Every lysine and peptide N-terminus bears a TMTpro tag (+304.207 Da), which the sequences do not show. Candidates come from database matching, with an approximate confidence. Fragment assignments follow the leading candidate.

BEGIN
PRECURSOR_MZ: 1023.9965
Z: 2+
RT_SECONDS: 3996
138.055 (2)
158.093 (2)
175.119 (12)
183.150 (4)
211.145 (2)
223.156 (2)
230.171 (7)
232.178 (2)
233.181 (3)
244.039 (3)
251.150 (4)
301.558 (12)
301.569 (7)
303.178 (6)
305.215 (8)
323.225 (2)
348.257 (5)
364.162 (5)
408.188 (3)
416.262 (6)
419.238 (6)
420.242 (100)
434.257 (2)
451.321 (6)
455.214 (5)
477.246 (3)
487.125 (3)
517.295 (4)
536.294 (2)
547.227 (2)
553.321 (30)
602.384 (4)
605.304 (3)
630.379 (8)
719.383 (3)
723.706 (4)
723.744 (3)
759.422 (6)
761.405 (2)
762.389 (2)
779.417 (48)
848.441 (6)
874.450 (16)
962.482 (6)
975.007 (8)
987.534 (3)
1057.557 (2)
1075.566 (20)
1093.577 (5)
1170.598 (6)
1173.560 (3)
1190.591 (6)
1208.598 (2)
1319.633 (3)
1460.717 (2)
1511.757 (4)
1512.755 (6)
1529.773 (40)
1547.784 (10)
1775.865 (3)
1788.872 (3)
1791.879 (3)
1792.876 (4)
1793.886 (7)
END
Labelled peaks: 420.24 (b_1), 779.42 (y_6), 1529.77 (y_13-98), 553.32 (y_4), 1075.57 (y_9-98), 874.45 (b_5), 175.12 (y_1), 975.01 (parent-98^2), 305.22 (whole tag), 630.38 (b_3), 1190.59 (y_10-98), 1170.60 (b_8-98), 416.26 (y_3), 303.18 (y_2), 759.42 (b_4), 962.48 (y_8-98), 848.44 (y_7-98), 364.16 (PEH internal), 455.21 (PIED internal), 517.30 (b_2), 602.38 (a_3), 251.15 (HI internal), 183.15 (PI-28 internal), 1319.63 (y_11-98), 477.25 (PEHI internal), 605.30 (PEHIQ internal), 987.53 (b_6), 761.41 (y_6-18), 536.29 (y_4-17), 211.15 (PI internal), 762.39 (y_6-17), 223.16 (HI-28 internal), 158.09 (y_1-17)
Best hit: DPIEDINS(ph)PEHIQR
P(correct): 99%
Modifications: phosphorylation on S8; Chemical formula: C78[13C]7H137N22[15N]2O32P; Mass error: +2.0 ppm; Bonds covered: 11 of 13; Species: Mus musculus; Neutral mass: 2045.978 Da

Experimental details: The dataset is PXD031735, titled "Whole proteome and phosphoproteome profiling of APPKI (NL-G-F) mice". The analysed material came from Mus musculus. Brains lysed, digested, labeled with 16 TMT tags and pooled; basic pH RP fractionation, 95% phosphopeptide enrichment and 5% whole proteome; nano-LC 2.5 h (proteome) or 4 h (phospho) gradient on Q Exactive HF. Sample details: material: brain. Protease: trypsin. Instrument used: Q Exactive HF. Fragmentation used: HCD.